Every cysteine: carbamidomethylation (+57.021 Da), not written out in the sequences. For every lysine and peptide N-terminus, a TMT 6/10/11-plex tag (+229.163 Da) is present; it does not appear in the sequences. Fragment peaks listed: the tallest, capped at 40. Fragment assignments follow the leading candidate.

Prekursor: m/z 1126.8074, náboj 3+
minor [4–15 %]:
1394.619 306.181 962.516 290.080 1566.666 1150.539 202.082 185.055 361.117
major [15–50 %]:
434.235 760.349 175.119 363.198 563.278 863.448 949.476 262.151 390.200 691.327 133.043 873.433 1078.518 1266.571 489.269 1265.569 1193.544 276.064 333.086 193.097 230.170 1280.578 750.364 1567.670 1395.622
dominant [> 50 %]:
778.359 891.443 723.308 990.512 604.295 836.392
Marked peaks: 175.12 is y(1) | 262.15 is y(2) | 363.20 is y(3) | 434.24 is y(4) | 563.28 is y(5) | 723.31 is y(6) | 836.39 is y(7) | 949.48 is y(8) | 1078.52 is y(9) | 1193.54 is y(10) | 1280.58 is y(11) | 1394.62 is y(12) | 1566.67 is y(14) | 390.20 is b(1) | 489.27 is b(2) | 604.30 is b(3) | 691.33 is b(4) | 778.36 is b(5) | 891.44 is b(6) | 990.51 is b(7) | 1150.54 is b(8) | 1265.57 is b(9) | 760.35 is b(5)-H2O | 873.43 is b(6)-H2O | 750.36 is a(5) | 863.45 is a(6) | 962.52 is a(7) | 202.08 is int NS | 276.06 is int CD | 290.08 is int CE | 333.09 is int CDG | 361.12 is int CEA | 133.04 is C(cam) immonium | 230.17 is tag ion | 1266.57 is b(9) iso1 | 1395.62 is y(12) iso1 | 1567.67 is y(14) iso1
Suggested sequence: CVDSSLVCDGTNDCGDNSDELLCEATSR (very strong)
Modified residues: only the fixed ones
Monoisotopic mass: 3377.3955 Da
Mass error: +1.4 ppm
Intensity explained: 97%
Measured neutral mass: 3377.400 Da
Residues whose order the peaks leave open: G10-C14, G15-D16

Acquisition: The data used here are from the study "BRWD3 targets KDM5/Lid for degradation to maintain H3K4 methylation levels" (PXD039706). In terms of species, the sample is from Drosophila melanogaster. Sample details: material: embryos; time: 18-24 h after egg laying; extract: anti-HA immunoprecipitation; mixed conditions: BRWD3-HA IP and Oregon-R control IP, 3 replicates each. Digestion protease: trypsin. Instrument and fragmentation method: Orbitrap Fusion, HCD.